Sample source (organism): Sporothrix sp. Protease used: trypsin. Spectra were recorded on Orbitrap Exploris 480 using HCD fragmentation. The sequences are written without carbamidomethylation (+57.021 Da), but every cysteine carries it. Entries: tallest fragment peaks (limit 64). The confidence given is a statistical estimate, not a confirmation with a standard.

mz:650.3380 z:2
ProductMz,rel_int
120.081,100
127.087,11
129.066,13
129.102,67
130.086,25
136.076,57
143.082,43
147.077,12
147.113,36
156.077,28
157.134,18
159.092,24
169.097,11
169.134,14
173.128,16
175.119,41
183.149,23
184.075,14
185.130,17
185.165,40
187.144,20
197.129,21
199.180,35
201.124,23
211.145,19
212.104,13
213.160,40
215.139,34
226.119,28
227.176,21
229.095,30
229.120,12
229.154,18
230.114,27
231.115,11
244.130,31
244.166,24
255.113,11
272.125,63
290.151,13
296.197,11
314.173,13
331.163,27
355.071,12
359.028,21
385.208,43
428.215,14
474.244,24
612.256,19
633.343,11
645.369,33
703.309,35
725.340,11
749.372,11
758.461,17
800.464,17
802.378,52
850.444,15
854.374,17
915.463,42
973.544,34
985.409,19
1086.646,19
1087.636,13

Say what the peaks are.
y1 +R at 175.119, y4 +QGN at 474.244, y6 +ND at 703.309, y7 +V at 802.378, y8 +L at 915.463, b1 +[+43.0058]-V at 143.082, b2 +E at 272.125, b3 +I at 385.208, a2 at 244.130

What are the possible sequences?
{"[+43.0058]-VEILVNDQGNR": "85%"}

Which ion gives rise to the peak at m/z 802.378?
m/z: 802.378 | Ion: y7 | Description: the last 7 residues (VNDQGNR), charge 1+